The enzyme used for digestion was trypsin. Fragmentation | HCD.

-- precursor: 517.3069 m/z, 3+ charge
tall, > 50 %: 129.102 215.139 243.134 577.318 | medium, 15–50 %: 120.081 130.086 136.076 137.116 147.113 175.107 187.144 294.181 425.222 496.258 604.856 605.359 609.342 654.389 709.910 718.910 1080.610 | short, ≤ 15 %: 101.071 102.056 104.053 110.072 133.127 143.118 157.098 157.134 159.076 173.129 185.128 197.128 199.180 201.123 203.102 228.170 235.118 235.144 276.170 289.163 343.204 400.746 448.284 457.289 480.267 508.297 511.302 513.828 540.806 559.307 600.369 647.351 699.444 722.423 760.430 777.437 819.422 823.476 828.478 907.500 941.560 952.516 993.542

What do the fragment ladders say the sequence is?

Converting the precursor at m/z 517.3069 (3+) to neutral mass gives 1548.899 Da.

With water plus a proton (19.018) as the starting point, the y ladder from the C-terminus reads:
y1 147.113: +128.095 = K
y2 294.181: +147.068 = F
y3 425.222: +131.041 = M
y4 496.258: +71.036 = A
y5 609.342: +113.084 = L/I
y6 722.423: +113.081 = L/I
y7 823.476: +101.053 = T
y8 952.516: +129.040 = E
y9 1080.610: +128.094 = K
The gap from the last y ion to the whole peptide (MH+) is 469.30, which corresponds to a gap, not read here

b ladder (N-terminus first), start = proton (1.007):
b2 243.134: +242.127 = a gap (could be E + L/I, or K + N, in either order)
b? 828.478: +585.344 = a gap, not read here
b? 941.560: +113.082 = L/I

Between the cleavages of b 243.134 and y 1080.610, by the precursor mass: 227.17 = a gap (could be K + V, in either order)

That gives [242.127][227.17]KETLLAMFK; these steps do not settle the rest. Any L could be I.

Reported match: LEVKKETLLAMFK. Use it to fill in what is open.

242.127 = LE (calculated 242.127)
227.17 = VK (calculated 227.163)
The whole peptide comes to 1548.895 Da, against 1548.899 measured.

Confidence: secure
Peak identities: y1-18 at 129.102, a2 at 215.139, b2 at 243.134, imm F at 120.081, y1-17 at 130.086, y4 at 496.258, y5 at 609.342, y2 at 294.181, y1 at 147.113, y11^2 at 654.389, y12^2 at 718.910, y9 at 1080.610, y12-18^2 at 709.910, y10^2+i at 605.359, y10^2 at 604.856, y3 at 425.222, y8 at 952.516, b7 at 828.478, y7 at 823.476, y6 at 722.423, y9^2 at 540.806, int(VK) at 228.170, imm E at 102.056, y2-18 at 276.170, imm M at 104.053, int(LA) at 185.128, b8 at 941.560, int(LA-28) at 157.134, precursor-18^3 at 511.302